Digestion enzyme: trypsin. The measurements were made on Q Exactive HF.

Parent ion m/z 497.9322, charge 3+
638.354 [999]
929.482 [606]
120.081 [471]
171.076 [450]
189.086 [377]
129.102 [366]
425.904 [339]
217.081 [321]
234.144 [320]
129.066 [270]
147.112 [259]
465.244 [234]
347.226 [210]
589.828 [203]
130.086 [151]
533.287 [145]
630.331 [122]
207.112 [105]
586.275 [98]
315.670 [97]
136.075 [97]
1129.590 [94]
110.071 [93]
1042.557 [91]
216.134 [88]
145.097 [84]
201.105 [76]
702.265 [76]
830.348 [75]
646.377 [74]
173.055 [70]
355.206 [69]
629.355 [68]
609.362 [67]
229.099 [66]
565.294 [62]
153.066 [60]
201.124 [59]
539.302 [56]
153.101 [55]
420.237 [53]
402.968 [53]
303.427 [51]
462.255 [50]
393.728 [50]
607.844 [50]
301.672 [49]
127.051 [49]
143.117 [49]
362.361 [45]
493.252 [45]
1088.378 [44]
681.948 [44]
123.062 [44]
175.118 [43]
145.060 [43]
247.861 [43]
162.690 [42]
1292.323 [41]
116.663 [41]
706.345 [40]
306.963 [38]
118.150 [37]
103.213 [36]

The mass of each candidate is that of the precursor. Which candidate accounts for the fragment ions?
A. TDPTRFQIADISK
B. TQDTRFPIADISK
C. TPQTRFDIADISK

Candidate A. The b and y ion matches total 10 for A, 6 for B and 6 for C.

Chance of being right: 99%
Peaks accounted for: 147.112 = y_1; 234.144 = y_2; 347.226 = y_3; 462.255 = y_4; 533.287 = y_5; 646.377 = y_6; 539.302 = y_9++; 589.828 = y_10++; 638.354 = y_11++; 425.904 = y_11+++; 217.081 = b_2; 129.102 = y_1-H2O; 130.086 = y_1-NH3; 216.134 = y_2-H2O; 629.355 = y_6-NH3; 189.086 = a_2; 201.124 = int. IS; 355.206 = int. PTR; 630.331 = int. PTRFQ; 120.081 = immonium F